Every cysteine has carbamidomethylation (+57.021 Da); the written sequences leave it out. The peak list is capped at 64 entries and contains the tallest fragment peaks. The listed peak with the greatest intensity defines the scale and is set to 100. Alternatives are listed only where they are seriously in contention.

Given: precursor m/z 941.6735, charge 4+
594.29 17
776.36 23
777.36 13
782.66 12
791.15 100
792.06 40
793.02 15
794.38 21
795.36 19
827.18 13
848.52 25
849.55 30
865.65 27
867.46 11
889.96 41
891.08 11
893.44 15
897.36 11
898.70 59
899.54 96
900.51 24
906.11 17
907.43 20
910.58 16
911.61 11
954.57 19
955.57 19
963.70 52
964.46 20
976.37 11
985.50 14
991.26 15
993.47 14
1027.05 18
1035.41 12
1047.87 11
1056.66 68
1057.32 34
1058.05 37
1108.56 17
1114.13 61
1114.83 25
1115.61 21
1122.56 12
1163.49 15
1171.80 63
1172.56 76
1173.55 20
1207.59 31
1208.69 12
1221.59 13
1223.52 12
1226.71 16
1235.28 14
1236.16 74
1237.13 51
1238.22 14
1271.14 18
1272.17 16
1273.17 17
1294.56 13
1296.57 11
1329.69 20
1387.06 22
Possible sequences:
1) ASAGHAVSIAQDDAGADDWETDPDFVNDVSEK[+8.0142]EQR[+10.0083], 99%
Modifications: a heavy SILAC label on K32 and a heavy SILAC label on R35
Formula: C144[13C]12H233N39[15N]6O63
Monoisotopic mass: 3762.6637 Da
Precursor error: +0.3 ppm
Intensity explained: 31%
Cleavages seen: 13 of 34
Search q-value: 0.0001
Species: Homo sapiens
Observed mass: 3762.665 Da
What each peak is: 594.29 b7 | 776.36 b9-H2O or y6-H2O | 791.15 y13^2 | 794.38 y6 or b9 | 827.18 b18^2 | 893.44 y7 | 963.70 y16^2 | 993.47 b11 | 1056.66 y17^2 | 1108.56 b12 | 1114.13 y18^2 | 1122.56 y9 | 1171.80 y19^2 | 1221.59 y10 | 1223.52 b13 | 1271.14 y22^2 | 1294.56 b14

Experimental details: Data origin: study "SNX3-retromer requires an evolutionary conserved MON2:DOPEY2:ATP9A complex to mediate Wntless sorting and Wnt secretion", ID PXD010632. The biological source of the sample is Homo sapiens. Experimental condition: strain: RPE-1; material: cell lysate; extract: GFP nanotrap immunoprecipitation; silac channels: GFP (light), GFP-SNX3 (medium), GFP-SNX12 (heavy). The proteins underwent trypsin digestion. Fragmentation by CID; spectra measured on LTQ Orbitrap Velos. Fragment masses are of low resolution, good to about 0.5 m/z.